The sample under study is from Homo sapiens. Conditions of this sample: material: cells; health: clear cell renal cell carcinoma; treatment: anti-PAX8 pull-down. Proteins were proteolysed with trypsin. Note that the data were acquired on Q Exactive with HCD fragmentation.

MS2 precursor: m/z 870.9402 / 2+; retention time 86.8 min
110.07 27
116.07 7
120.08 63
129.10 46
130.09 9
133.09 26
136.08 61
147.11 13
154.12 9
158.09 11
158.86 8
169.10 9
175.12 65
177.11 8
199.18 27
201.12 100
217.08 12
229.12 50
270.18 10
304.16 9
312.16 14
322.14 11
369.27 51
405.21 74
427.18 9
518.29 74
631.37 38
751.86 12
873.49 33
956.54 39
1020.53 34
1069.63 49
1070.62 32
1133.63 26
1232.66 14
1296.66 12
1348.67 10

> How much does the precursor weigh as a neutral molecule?
The calculation (m/z − 1.00728) × 2 returns 1739.866 Da.

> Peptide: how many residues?
13 residues.

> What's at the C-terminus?
Arginine (R)

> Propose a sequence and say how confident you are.
- DLTDYLM(+15.99)K(+114.03)ILTER (fairly high)

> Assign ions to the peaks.
136.08 (immonium Y), 158.09 (y1-NH3), 175.12 (y1), 201.12 (a2), 217.08 (TD internal), 229.12 (b2), 304.16 (y2), 312.16 (b3-H2O), 405.21 (y3), 427.18 (b4-H2O), 518.29 (y4), 631.37 (y5), 873.49 (y6), 1020.53 (y7), 1133.63 (y8), 1296.66 (y9)

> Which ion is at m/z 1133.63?
Peak m/z 1133.63 -> y8: the last 8 residues (LMKILTER), charge 1+.

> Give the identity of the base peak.
m/z 201.12 = a2; the first 2 residues (DL), charge 1+, minus CO.

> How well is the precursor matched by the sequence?
Calculated m/z 870.9399 implies an error of +0.4 ppm.